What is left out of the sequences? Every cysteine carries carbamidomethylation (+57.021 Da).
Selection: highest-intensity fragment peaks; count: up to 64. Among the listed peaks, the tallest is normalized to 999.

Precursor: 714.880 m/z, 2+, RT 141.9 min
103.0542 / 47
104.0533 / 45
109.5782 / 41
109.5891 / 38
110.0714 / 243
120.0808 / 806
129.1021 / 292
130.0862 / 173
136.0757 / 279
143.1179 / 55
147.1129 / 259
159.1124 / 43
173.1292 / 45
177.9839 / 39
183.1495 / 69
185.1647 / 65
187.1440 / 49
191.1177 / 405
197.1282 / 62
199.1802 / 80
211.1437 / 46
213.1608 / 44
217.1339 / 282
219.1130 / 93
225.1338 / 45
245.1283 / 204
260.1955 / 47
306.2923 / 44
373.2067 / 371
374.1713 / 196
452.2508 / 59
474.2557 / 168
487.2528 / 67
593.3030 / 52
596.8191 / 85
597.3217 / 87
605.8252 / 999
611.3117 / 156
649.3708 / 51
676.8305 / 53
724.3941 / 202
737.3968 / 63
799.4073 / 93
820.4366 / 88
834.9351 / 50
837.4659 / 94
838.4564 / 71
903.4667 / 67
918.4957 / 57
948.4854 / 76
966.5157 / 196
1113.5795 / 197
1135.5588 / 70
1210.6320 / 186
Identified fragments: 147.11 -> y1; 373.21 -> y3; 474.26 -> y4; 611.31 -> y5; 724.39 -> y6; 966.52 -> y8; 1113.58 -> y9; 1210.63 -> y10; 605.83 -> y10++; 219.11 -> b2; 129.10 -> y1-H2O; 130.09 -> y1-NH3; 593.30 -> y5-H2O; 596.82 -> y10-H2O++; 597.32 -> y10-NH3++; 191.12 -> a2; 217.13 -> internal FP-CO; 245.13 -> internal FP; 374.17 -> internal PFE; 487.25 -> internal PFEL; 737.40 -> internal PFELLH; 110.07 -> imm H; 120.08 -> imm F
Candidates, best first:
#1 AFPFELLHTPEK [99%]
Modifications: none
Elemental formula: C69H101N15O18
From protein: Epoxide hydrolase 1 (EPHX1, P07099)
Residues: 400-411
Neutral mass: 1427.745 Da
Residues the ladder does not order: A1-F2, E5-L6, P10-E11

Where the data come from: The origin of the sample is Homo sapiens. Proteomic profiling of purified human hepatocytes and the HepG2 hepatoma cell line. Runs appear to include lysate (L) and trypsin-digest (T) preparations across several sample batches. Sample details: method: Q Exactive, LC-MS/MS. Method used for fragmentation: HCD.